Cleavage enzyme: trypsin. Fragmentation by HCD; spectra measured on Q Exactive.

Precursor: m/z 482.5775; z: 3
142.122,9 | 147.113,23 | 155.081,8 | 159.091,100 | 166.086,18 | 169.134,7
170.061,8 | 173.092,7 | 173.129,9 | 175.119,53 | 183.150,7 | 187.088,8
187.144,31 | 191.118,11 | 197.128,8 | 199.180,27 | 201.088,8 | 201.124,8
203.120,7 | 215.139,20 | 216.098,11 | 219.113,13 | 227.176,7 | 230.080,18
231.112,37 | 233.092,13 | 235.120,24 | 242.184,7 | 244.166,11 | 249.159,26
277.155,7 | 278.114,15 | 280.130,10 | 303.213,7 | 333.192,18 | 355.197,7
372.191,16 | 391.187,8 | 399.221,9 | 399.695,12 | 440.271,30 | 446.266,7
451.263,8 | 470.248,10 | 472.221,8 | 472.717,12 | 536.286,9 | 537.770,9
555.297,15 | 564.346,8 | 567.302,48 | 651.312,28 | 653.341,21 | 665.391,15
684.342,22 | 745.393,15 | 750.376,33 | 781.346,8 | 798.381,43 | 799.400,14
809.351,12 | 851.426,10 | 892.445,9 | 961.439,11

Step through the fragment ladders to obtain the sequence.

Precursor (3+) at m/z 482.5775: neutral mass 1444.711 Da.

y ions in order from the C-terminus, measured from water plus a proton (19.018):
y1 175.119: +156.101 = R
y2 303.213: +128.094 = K
y3 440.271: +137.058 = H
y4 555.297: +115.026 = D
y5 684.342: +129.045 = E
y6 798.381: +114.039 = N
y7 961.439: +163.058 = Y
Taking the last y ion from MH+ leaves 484.28 = an unresolved gap

That gives {484.28}YNEDHKR; these steps do not settle the rest.

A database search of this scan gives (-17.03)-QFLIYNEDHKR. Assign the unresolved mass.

(-17.03)-QFLI weighs 484.269, for the gap of 484.28.
Total: 1444.710 Da calculated, 1444.711 Da from the precursor.

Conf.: almost certain, 99%
Ions assigned:
175.12 y1
303.21 y2
440.27 y3
555.30 y4
684.34 y5
798.38 y6
399.70 y6(2+)
961.44 y7
537.77 y8(2+)
372.19 b3
781.35 y6-NH3
391.19 y6-NH3(2+)
472.22 y7-H2O(2+)
472.72 y7-NH3(2+)
231.11 a2